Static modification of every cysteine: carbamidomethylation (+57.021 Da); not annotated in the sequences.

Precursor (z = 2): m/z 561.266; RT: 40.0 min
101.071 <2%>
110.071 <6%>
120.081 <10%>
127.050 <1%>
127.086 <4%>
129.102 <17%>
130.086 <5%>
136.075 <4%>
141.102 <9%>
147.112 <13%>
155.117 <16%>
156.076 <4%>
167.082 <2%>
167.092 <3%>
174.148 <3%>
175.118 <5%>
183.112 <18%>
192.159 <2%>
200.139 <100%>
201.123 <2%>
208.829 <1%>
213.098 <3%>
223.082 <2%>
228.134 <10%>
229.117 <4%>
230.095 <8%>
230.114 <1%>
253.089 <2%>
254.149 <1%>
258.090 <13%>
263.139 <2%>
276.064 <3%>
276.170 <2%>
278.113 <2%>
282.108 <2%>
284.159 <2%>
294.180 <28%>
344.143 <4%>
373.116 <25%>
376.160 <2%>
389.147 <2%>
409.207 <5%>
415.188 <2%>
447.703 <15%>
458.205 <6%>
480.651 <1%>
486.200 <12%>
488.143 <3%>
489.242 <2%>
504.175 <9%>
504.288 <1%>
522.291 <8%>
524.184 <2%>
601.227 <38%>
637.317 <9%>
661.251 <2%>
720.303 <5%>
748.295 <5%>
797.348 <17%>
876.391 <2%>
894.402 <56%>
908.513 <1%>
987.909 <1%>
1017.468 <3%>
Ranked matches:
1. NIPCDLDFK: 99%
Chemical formula: C49H76N12O16S
Theoretical neutral mass: 1120.5223 Da
Share of listed intensity explained: 77%
Backbone bonds with an ion: 7 of 8
Neutral mass: 1120.517 Da
Order taken from the database: N1-I2
Peak identities: 120.08 [immonium F] | 129.10 [y1-H2O+] | 130.09 [y1-NH3+] | 147.11 [y1+] | 200.14 [a2+] | 201.12 [internal-DL-CO] | 228.13 [b2+] | 229.12 [internal-DL] | 230.10 [internal-PC-CO] | 258.09 [internal-PC] | 276.06 [internal-CD] | 276.17 [y2-H2O+] | 294.18 [y2+] | 344.14 [internal-DLD] | 373.12 [internal-PCD] | 389.15 [internal-CDL] | 409.21 [y3+] | 447.70 [y7++] | 486.20 [internal-IPCD] | 504.18 [internal-CDLD] | 522.29 [y4+] | 601.23 [internal-PCDLD] | 637.32 [y5+] | 748.30 [internal-PCDLDF] | 797.35 [y6+] | 876.39 [y7-H2O+] | 894.40 [y7+]

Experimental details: The sample is from Homo sapiens. Sample conditions: clinical group: histologically normal; time: adult; material: liver; extract: basic reversed-phase peptide fractionation; method: basic reversed-phase fractionation, LTQ Orbitrap Velos; fraction: 14. Protease used: trypsin. Peptide fragmentation: HCD.